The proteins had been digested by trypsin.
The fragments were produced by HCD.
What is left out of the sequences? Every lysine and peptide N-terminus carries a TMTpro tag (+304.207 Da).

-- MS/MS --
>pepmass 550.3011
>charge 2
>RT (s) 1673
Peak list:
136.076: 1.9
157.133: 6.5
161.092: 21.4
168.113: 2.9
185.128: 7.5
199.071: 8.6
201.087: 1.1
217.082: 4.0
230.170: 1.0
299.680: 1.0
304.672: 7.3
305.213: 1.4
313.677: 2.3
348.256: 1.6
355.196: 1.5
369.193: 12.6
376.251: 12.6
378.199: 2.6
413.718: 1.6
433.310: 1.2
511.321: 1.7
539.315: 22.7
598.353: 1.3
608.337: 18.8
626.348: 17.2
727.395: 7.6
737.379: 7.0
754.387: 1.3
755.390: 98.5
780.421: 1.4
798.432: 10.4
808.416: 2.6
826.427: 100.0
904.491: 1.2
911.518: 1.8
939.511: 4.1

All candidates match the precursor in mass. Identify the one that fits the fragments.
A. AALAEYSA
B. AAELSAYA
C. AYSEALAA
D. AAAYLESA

Choice C, AYSEALAA. Ion types: b and y; matched: 1 for A, 1 for B, 7 for C and 1 for D.

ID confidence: 99%
Fragment annotation: 136.076 imm(Y), 157.133 int. AL-CO, 161.092 y2, 185.128 int. AL, 199.071 int. SE-H2O, 201.087 int. EA, 217.082 int. SE, 305.213 cleaved tag, 348.256 a1, 376.251 b1, 511.321 a2, 539.315 b2, 598.353 a3, 608.337 b3-H2O, 626.348 b3, 727.395 a4, 737.379 b4-H2O, 755.390 b4, 798.432 a5, 808.416 b5-H2O, 826.427 b5, 911.518 a6, 939.511 b6